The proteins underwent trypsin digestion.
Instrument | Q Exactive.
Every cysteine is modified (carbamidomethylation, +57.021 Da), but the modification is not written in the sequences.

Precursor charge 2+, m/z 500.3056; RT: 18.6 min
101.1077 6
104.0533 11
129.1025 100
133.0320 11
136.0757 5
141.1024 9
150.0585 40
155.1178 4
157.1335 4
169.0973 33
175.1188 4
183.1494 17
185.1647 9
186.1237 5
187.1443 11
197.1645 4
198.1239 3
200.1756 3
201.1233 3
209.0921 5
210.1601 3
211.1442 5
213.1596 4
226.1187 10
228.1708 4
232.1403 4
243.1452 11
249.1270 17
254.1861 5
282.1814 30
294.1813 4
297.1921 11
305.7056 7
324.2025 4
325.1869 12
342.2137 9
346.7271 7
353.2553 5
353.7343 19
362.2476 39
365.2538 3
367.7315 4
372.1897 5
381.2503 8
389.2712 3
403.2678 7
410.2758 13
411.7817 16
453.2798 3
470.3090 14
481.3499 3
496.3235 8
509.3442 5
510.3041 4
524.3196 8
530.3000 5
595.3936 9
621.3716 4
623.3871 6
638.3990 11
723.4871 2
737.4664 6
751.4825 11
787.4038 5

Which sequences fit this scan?
KVNKPAIVM
Conf.: very strong, 99%

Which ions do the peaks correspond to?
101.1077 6 a1
104.0533 11 M immonium
129.1025 100 n/a
133.0320 11 n/a
136.0757 5 n/a
141.1024 9 n/a
150.0585 40 y1
155.1178 4 n/a
157.1335 4 n/a
169.0973 33 n/a
175.1188 4 n/a
183.1494 17 n/a
185.1647 9 n/a
186.1237 5 n/a
187.1443 11 n/a
197.1645 4 n/a
198.1239 3 n/a
200.1756 3 a2
201.1233 3 n/a
209.0921 5 n/a
210.1601 3 b2-H2O
211.1442 5 b2-NH3
213.1596 4 n/a
226.1187 10 n/a
228.1708 4 b2
232.1403 4 n/a
243.1452 11 n/a
249.1270 17 y2
254.1861 5 n/a
282.1814 30 int. PAI
294.1813 4 n/a
297.1921 11 int. KPA
305.7056 7 n/a
324.2025 4 b3-H2O
325.1869 12 b3-NH3
342.2137 9 b3
346.7271 7 n/a
353.2553 5 n/a
353.7343 19 n/a
362.2476 39 n/a
365.2538 3 n/a
367.7315 4 b7-NH3^2
372.1897 5 n/a
381.2503 8 int. PAIV
389.2712 3 n/a
403.2678 7 n/a
410.2758 13 int. KPAI
411.7817 16 n/a
453.2798 3 b4-NH3
470.3090 14 b4
481.3499 3 n/a
496.3235 8 n/a
509.3442 5 n/a
510.3041 4 n/a
524.3196 8 n/a
530.3000 5 y5
595.3936 9 n/a
621.3716 4 b6-NH3
623.3871 6 n/a
638.3990 11 b6
723.4871 2 a7
737.4664 6 n/a
751.4825 11 b7
787.4038 5 n/a

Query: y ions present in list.
y1, y2 and y5.

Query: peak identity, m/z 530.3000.
m/z 530.3000 is identified as y5, representing the last 5 residues (PAIVM), charge 1+.

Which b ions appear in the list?
b2, b3, b4, b6 and b7.

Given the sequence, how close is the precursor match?
The computed m/z is 500.3046; the error is therefore +2.0 ppm.